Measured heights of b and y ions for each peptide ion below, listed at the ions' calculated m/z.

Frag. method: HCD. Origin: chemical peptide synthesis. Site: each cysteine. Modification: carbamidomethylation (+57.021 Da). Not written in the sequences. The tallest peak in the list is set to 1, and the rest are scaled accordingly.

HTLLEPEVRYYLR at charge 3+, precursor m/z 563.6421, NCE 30
    175.119	0.095 <y1>
    239.114	0.298 <b2>
    352.198	0.025 <b3>
    435.253	0.505 <y6 2+>
    465.282	0.036 <b4>
    548.301	0.513 <y8 2+>
    594.325	0.094 <b5>
    612.822	0.089 <y9 2+>
    614.330	0.038 <y4>
    669.364	0.262 <y10 2+>
    701.362	0.020 <b11 2+>
    725.906	0.876 <y11 2+>
    757.904	0.025 <b12 2+>
    776.430	1.000 <y12 2+>
    820.420	0.048 <b7>
    869.499	0.019 <y6>
    1095.595	0.012 <y8>

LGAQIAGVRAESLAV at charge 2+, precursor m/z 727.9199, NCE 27
    118.086	0.073 <y1>
    171.113	0.149 <b2>
    189.123	0.393 <y2>
    242.150	0.208 <b3>
    302.207	0.050 <y3>
    370.208	0.815 <b4>
    373.214	0.005 <y7 2+>
    389.239	0.044 <y4>
    433.764	0.009 <b9 2+>
    469.283	0.030 <b10 2+>
    483.293	0.365 <b5>
    518.282	0.011 <y5>
    533.804	0.107 <b11 2+>
    554.330	0.213 <b6>
    577.320	0.527 <b12 2+>
    607.349	0.032 <y12 2+>
    611.351	0.101 <b7>
    633.862	0.224 <b13 2+>
    642.867	0.009 <y13 2+>
    669.380	0.241 <b14 2+>
    710.420	0.065 <b8>
    745.420	0.217 <y7>
    844.489	0.071 <y8>
    866.521	0.061 <b9>
    901.510	0.611 <y9>
    937.558	0.036 <b10>
    972.547	1.000 <y10>
    1066.600	0.131 <b11>
    1085.631	0.385 <y11>
    1153.632	0.176 <b12>
    1213.690	0.051 <y12>
    1266.716	0.177 <b13>
    1284.727	0.014 <y13>
    1337.754	0.052 <b14>
    1341.749	0.035 <y14>

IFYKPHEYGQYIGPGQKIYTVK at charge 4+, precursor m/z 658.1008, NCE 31
    147.113	0.791 <y1>
    246.181	0.311 <y2>
    261.160	0.688 <b2>
    347.229	0.191 <y3>
    360.183	0.087 <b8 3+>
    458.240	0.120 <b7 2+>
    510.292	0.221 <y4>
    517.306	0.559 <y9 2+>
    545.816	1.000 <y10 2+>
    568.282	0.139 <b9 2+>
    602.358	0.209 <y11 2+>
    623.376	0.253 <y5>
    626.977	0.101 <b16 3+>
    632.311	0.475 <b10 2+>
    661.011	0.192 <y17 3+>
    693.362	0.354 <y18 3+>
    713.843	0.277 <b11 2+>
    751.471	0.190 <y6>
    776.430	0.252 <y14 2+>
    790.414	0.230 <y20 3+>
    839.437	0.243 <y21 3+>
    936.551	0.200 <y8>
    939.962	0.185 <b16 2+>
    991.013	0.179 <y17 2+>
    1033.604	0.546 <y9>
    1039.539	0.386 <y18 2+>
    1090.625	0.838 <y10>

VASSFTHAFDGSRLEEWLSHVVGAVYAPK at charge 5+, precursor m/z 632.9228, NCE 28
    147.113	0.221 <y1>
    171.113	0.789 <b2>
    244.166	0.770 <y2>
    258.145	0.080 <b3>
    315.203	0.105 <y3>
    478.266	0.100 <y4>
    519.280	0.105 <y14 3+>
    520.798	0.181 <y10 2+>
    564.314	0.134 <y11 2+>
    577.334	0.061 <y5>
    648.372	0.108 <y6>
    678.662	0.045 <b18 3+>
    700.041	0.300 <y19 3+>
    705.393	0.648 <y7>
    713.896	0.112 <y13 2+>
    730.352	0.218 <b7>
    753.359	0.170 <b20 3+>
    778.417	0.108 <y14 2+>
    787.406	0.266 <y21 3+>
    804.461	1.000 <y8>
    811.085	0.272 <y22 3+>
    842.938	0.151 <y15 2+>
    856.771	0.283 <y23 3+>
    890.454	0.158 <y24 3+>
    903.530	0.298 <y9>
    939.477	0.093 <y25 3+>
    1426.784	0.055 <y13>

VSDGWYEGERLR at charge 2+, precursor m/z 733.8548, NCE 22
    175.119	0.043 <y1>
    288.203	0.013 <y2>
    359.156	0.010 <b4>
    444.304	0.061 <y3>
    461.741	0.010 <y7 2+>
    545.235	0.014 <b5>
    583.291	1.000 <y9 2+>
    630.368	0.068 <y5>
    640.805	0.039 <y10 2+>
    837.341	0.026 <b7>
    1023.405	0.015 <b9>

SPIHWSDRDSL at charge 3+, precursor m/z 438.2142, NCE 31
    110.071	0.614 <H immonium>
    132.102	0.162 <y1>
    185.092	0.094 <b2>
    219.134	0.044 <y2>
    311.161	0.045 <b5 2+>
    435.235	0.045 <b4>
    490.262	0.143 <y4>
    508.233	0.799 <y8 2+>
    547.754	0.115 <b9 2+>
    564.775	0.161 <y9 2+>
    605.289	0.238 <y5>
    613.302	0.165 <y10 2+>
    692.321	0.769 <y6>
    878.400	1.000 <y7>
    1015.459	0.206 <y8>

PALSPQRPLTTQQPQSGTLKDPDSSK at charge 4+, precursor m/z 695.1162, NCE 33
    147.113	0.191 <y1>
    169.097	0.383 <b2>
    234.145	0.109 <y2>
    282.181	0.196 <b3>
    297.159	0.037 <y8 3+>
    321.177	0.310 <y3>
    369.213	0.104 <b4>
    375.716	0.029 <b7 2+>
    388.693	0.033 <y7 2+>
    436.204	0.025 <y4>
    445.235	0.034 <y8 2+>
    480.785	0.025 <b9 2+>
    495.759	0.035 <y9 2+>
    524.269	0.057 <y10 2+>
    531.309	0.037 <b10 2+>
    533.257	1.000 <y5>
    567.786	0.081 <y11 2+>
    581.833	0.019 <b11 2+>
    645.862	0.060 <b12 2+>
    648.284	0.160 <y6>
    680.341	0.497 <y13 2+>
    709.891	0.082 <b13 2+>
    749.069	0.030 <b21 3+>
    771.400	0.040 <y21 3+>
    776.378	0.173 <y7>
    822.447	0.037 <b15 2+>
    889.463	0.105 <y8>
    990.510	0.072 <y9>
    1047.532	0.115 <y10>
    1134.564	0.204 <y11>
    1359.675	0.196 <y13>
    1418.775	0.028 <b13>

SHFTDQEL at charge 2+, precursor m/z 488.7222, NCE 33
    132.102	0.880 <y1>
    225.098	1.000 <b2>
    261.145	0.045 <y2>
    294.624	0.051 <b5 2+>
    372.167	0.777 <b3>
    473.214	0.311 <b4>
    588.241	0.810 <b5>
    605.278	0.466 <y5>
    716.300	0.601 <b6>
    845.342	0.307 <b7>

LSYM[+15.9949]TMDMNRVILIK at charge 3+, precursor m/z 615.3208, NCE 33
    147.113	0.956 <y1>
    201.123	1.000 <b2>
    260.197	0.580 <y2>
    373.281	0.339 <y3>
    493.813	0.203 <y8 2+>
    551.326	0.171 <y9 2+>
    616.846	0.150 <y10 2+>
    667.370	0.744 <y11 2+>
    740.888	0.365 <y12 2+>
    822.419	0.301 <y13 2+>
    865.936	0.235 <y14 2+>
    1101.645	0.613 <y9>
    1232.685	0.064 <y10>
    1333.733	0.067 <y11>
    1471.674	0.058 <b12>

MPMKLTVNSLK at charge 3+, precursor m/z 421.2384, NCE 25
    147.113	0.088 <y1>
    229.101	0.065 <b2>
    260.197	0.017 <y2>
    331.198	0.003 <y6 2+>
    347.229	0.013 <y3>
    360.141	0.003 <b3>
    401.222	0.010 <b7 2+>
    451.787	0.076 <y8 2+>
    461.272	0.055 <y4>
    517.307	0.116 <y9 2+>
    560.340	0.045 <y5>
    565.834	1.000 <y10 2+>
    661.388	0.104 <y6>
    774.472	0.130 <y7>
    902.567	0.110 <y8>
    1033.607	0.029 <y9>